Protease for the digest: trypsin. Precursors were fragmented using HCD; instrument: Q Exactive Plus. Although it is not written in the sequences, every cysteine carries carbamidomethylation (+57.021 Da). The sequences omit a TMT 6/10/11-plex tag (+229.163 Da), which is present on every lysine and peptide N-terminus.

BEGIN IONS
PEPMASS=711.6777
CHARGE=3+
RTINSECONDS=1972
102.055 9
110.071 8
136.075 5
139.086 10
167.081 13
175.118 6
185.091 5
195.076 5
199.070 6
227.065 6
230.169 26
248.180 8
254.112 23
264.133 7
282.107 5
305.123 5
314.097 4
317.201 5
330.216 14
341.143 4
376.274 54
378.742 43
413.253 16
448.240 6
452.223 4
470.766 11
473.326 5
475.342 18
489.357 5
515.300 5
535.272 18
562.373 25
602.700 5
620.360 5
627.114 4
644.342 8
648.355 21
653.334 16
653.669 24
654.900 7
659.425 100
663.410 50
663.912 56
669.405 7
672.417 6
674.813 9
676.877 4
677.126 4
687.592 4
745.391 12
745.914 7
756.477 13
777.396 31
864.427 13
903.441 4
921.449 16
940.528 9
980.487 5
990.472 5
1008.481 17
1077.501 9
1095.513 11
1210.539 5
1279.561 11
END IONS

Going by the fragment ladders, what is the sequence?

From precursor m/z 711.6777 and charge 3+, the neutral mass comes to 2132.011 Da.

y ladder (C-terminus first), start = water + proton (19.018):
y1 376.274: +357.256 = K(+229.16)
y2 475.342: +99.068 = V
y3 562.373: +87.031 = S
y4 659.425: +97.052 = P
y5 756.477: +97.052 = P
Going from the last y ion to the whole peptide (MH+): 1376.54 = residues not identified by this step

b series, reading in from the N-terminus, initial value a proton (1.007):
b1 317.201: +316.194 = S with the terminal +229.16
b2 448.240: +131.039 = M
b3 535.272: +87.032 = S
b4 648.355: +113.083 = L/I
b5 777.396: +129.041 = E
b6 864.427: +87.031 = S
b7 921.449: +57.022 = G
b8 1008.481: +87.032 = S
b9 1095.513: +87.032 = S
b10 1210.539: +115.026 = D

Across the two ladders, b 1210.539 to the complement of y 756.477: 167.01 = S(+79.97)

The peptide that matches is SMSIESGSSDS(ph)PPSVK, with a calculated mass of 2132.011 Da. The mass differences alone cannot distinguish L from I.

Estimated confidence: high, 99%
Explained peaks: 376.274 (y1); 475.342 (y2); 562.373 (y3); 659.425 (y4); 330.216 (y4^2); 756.477 (y5); 378.742 (y5^2); 317.201 (b1); 448.240 (b2); 535.272 (b3); 648.355 (b4); 777.396 (b5); 864.427 (b6); 921.449 (b7); 1008.481 (b8); 1095.513 (b9); 1210.539 (b10); 413.253 (y6-98^2); 940.528 (y7-98); 470.766 (y7-98^2); 903.441 (b7-18); 990.472 (b8-18); 1077.501 (b9-18); 1279.561 (b11-98); 620.360 (a4); 980.487 (a8); 167.081 (int(PS-18)); 185.091 (int(PS)); 102.055 (E immonium); 230.169 (tag ion)